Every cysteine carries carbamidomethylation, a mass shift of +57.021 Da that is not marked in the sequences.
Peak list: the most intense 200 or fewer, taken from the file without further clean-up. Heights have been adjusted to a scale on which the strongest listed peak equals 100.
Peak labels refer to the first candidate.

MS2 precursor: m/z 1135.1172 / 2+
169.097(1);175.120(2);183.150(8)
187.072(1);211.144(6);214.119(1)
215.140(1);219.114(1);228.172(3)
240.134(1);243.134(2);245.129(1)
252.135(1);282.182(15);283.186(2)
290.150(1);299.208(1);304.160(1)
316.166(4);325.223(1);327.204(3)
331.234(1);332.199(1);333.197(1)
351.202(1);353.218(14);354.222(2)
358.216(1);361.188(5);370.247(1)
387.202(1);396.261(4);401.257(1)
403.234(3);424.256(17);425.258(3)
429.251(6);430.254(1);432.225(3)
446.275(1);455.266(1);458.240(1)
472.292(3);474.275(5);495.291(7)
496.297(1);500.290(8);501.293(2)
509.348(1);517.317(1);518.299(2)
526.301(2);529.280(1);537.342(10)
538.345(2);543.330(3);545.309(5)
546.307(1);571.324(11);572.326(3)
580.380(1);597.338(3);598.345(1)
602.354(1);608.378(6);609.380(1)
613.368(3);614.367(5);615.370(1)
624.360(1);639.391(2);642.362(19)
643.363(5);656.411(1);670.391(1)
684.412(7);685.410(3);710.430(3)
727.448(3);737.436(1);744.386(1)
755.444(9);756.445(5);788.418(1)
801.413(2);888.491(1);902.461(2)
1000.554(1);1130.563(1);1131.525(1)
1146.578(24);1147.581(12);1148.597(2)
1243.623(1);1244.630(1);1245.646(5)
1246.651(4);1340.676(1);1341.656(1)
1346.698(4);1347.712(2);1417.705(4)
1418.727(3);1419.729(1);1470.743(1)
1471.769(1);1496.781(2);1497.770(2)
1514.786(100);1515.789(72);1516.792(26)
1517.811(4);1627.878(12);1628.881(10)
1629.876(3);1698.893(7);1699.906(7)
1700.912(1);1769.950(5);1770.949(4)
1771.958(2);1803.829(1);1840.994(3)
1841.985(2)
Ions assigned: 175.120 y1, 304.160 y2, 518.299 y4, 744.386 y6, 801.413 y7, 902.461 y8, 1146.578 y10, 1245.646 y11, 1346.698 y12, 1514.786 y14, 1627.878 y15, 1698.893 y16, 1769.950 y17, 1840.994 y18, 219.114 b2, 316.166 b3, 429.251 b4, 500.290 b5, 571.324 b6, 642.362 b7, 755.444 b8, 1496.781 y14-H2O, 624.360 b7-H2O, 737.436 b8-H2O, 401.257 a4, 472.292 a5, 543.330 a6, 614.367 a7, 727.448 a8, 169.097 int. AP, 183.150 int. PI-CO, 211.144 int. PI, 214.119 int. AAA, 215.140 int. TL, 243.134 int. LE, 245.129 int. PF, 282.182 int. API, 327.204 int. IAAA, 353.218 int. APIA, 424.256 int. PIAAA, 537.342 int. PIAAAL, 283.186 int. API iso1, 354.222 int. APIA iso1, 425.258 int. PIAAA iso1, 430.254 b4 iso1, 501.293 b5 iso1, 538.345 int. PIAAAL iso1, 572.326 b6 iso1, 615.370 a7 iso1, 643.363 b7 iso1, 756.445 b8 iso1, 1147.581 y10 iso1, 1246.651 y11 iso1, 1347.712 y12 iso1, 1515.789 y14 iso1, 1516.792 y14 iso2, 1628.881 y15 iso1, 1629.876 y15 iso2, 1699.906 y16 iso1, 1700.912 y16 iso2, 1770.949 y17 iso1, 1771.958 y17 iso2, 1841.985 y18 iso1
Call: FAPIAAALPATVPFTGPETLER
Probability correct: 0.99
Could also be: none in contention
Modifications: none
Elemental formula: C106H165N25O30
Error: +2.0 ppm
Bond coverage: 16 of 21
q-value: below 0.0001
Protein: Aminotransferase (Pden_0652, A1AZS0)
Position in protein: 20-41
Residues whose order the peaks leave open: F1-A2, P9-A10, P13-F14, P17-E18, T19-L20

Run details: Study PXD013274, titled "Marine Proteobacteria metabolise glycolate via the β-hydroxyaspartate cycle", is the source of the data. The sample originates from Paracoccus denitrificans PD1222. Sample details: strain: PD1222; material: cells; time: mid-exponential phase; extract: SDS lysate, tryptic peptides (SP3). Digestion was done with trypsin. The data come from Q Exactive.